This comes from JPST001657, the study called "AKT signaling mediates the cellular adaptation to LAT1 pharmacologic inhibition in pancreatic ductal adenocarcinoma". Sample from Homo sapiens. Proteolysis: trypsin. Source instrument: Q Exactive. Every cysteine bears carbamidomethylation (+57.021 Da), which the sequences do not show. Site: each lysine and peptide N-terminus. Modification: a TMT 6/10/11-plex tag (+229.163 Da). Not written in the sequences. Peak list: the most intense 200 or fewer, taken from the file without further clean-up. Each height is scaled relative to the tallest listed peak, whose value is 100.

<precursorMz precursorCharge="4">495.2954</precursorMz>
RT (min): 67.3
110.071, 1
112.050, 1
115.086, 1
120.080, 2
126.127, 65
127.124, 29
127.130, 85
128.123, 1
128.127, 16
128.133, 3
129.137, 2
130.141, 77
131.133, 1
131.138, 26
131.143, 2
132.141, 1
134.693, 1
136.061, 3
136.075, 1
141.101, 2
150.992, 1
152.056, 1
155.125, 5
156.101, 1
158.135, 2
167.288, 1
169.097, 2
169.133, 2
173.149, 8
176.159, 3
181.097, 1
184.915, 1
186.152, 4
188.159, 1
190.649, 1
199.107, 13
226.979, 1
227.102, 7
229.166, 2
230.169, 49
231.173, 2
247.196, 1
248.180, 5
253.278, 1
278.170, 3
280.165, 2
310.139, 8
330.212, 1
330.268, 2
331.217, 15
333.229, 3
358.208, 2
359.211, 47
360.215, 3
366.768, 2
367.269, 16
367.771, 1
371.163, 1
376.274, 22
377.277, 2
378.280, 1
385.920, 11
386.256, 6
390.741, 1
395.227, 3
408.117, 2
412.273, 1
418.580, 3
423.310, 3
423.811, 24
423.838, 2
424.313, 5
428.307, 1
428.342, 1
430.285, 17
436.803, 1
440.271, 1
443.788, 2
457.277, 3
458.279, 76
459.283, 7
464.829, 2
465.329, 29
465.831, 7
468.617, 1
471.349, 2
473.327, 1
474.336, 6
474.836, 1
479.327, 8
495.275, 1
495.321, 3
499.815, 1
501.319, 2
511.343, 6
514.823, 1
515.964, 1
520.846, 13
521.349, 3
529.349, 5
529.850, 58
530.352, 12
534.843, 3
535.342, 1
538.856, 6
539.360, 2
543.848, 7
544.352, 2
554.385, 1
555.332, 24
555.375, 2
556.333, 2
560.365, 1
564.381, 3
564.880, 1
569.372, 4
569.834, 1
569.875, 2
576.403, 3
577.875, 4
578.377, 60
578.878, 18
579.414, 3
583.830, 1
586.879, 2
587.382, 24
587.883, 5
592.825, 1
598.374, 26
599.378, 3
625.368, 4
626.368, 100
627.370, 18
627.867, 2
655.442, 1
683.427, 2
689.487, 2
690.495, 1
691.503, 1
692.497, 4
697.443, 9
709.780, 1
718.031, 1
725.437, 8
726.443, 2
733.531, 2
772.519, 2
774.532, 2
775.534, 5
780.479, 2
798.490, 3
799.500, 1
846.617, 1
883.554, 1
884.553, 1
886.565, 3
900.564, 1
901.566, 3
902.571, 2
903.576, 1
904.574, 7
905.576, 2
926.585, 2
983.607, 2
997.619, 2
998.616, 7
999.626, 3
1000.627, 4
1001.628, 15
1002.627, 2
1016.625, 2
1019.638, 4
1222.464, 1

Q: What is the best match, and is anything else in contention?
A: EVPAVPET[Phospho]LKK
How sure: 99%
Other candidates: none in contention

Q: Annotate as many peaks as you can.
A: 126.13 (tag reporter), 127.12 (tag reporter), 127.13 (tag reporter), 128.12 (tag reporter), 128.13 (tag reporter), 128.13 (tag reporter), 129.14 (tag reporter), 130.14 (tag reporter), 131.13 (tag reporter), 131.14 (tag reporter), 131.14 (tag reporter), 132.14 (tag reporter 13C), 141.10 (int. PA-28), 169.10 (int. PA), 199.11 (int. PE-28), 227.10 (int. PE), 230.17 (intact tag), 231.17 (intact tag 13C), 331.22 (a(1)), 359.21 (b(1)), 360.22 (b(1) 13C), 367.27 (y(2)(2+)), 367.77 (y(2)(2+) 13C), 376.27 (y(1)), 377.28 (y(1) 13C), 408.12 (int. PET[Phospho]), 418.58 (y(6)(3+)), 423.81 (y(3)(2+)), 424.31 (y(3)(2+) 13C), 430.29 (a(2)), 440.27 (b(2)-18), 458.28 (b(2)), 459.28 (b(2) 13C), 465.33 (y(4)-98(2+)), 465.83 (y(4)-98(2+) 13C), 471.35 (int. LK), 529.85 (y(5)-98(2+)), 530.35 (y(5)-98(2+) 13C), 555.33 (b(3)), 556.33 (b(3) 13C), 569.83 (y(5)-18(2+)), 578.38 (y(6)-98(2+)), 578.88 (y(6)-98(2+) 13C), 598.37 (a(4)), 599.38 (a(4) 13C), 626.37 (b(4)), 627.37 (b(4) 13C), 697.44 (a(5)), 725.44 (b(5)), 726.44 (b(5) 13C), 733.53 (y(2)), 846.62 (y(3))